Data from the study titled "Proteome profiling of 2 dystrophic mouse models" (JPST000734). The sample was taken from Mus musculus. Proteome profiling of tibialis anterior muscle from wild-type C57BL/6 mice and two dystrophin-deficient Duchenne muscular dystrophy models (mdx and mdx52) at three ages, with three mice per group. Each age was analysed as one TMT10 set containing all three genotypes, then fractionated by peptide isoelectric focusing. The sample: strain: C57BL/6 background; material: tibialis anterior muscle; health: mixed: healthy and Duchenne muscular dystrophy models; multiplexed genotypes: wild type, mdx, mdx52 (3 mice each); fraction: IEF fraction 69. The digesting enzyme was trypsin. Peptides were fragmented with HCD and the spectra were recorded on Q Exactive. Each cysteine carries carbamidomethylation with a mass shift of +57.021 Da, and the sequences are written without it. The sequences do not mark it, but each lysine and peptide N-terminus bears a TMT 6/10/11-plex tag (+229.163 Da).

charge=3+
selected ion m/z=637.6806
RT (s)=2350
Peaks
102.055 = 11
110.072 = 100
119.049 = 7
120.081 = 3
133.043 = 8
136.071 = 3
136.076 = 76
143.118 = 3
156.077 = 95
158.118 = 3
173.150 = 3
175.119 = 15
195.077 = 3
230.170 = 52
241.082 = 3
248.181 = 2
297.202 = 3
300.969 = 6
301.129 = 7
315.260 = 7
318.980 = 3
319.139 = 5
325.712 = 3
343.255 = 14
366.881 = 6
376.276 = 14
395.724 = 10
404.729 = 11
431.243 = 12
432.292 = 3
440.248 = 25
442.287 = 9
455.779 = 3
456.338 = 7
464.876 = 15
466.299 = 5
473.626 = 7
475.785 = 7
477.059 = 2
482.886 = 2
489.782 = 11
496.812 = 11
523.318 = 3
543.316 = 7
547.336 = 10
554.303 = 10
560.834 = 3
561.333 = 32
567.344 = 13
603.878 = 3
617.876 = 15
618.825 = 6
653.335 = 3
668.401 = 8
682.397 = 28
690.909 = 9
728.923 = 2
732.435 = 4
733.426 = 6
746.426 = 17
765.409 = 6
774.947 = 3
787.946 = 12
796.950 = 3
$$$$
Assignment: LYKEELEQTYH [99%]
Chemical formula: C82[13C]8H137N17[15N]2O26
Theoretical neutral mass: 1910.0191 Da
Error: +0.4 ppm
Backbone bonds with an ion: 9 of 10
Protein: Lamin-B1 (Lmnb1, P14733)
Location: 260-270
Species: Mus musculus
Peptide ends: one end was not made by the enzyme
Residues the ladder does not order: Y2-K3
Fragment matches:
156.077 → y1
319.139 → y2
343.255 → b1
432.292 → b3 2+
496.812 → b4 2+
561.333 → b5 2+
617.876 → b6 2+
682.397 → b7 2+
746.426 → b8 2+
796.950 → b9 2+
301.129 → y2-H2O
787.946 → b9-H2O 2+
315.260 → a1
102.055 → imm. E
110.072 → imm. H
136.076 → imm. Y
230.170 → whole tag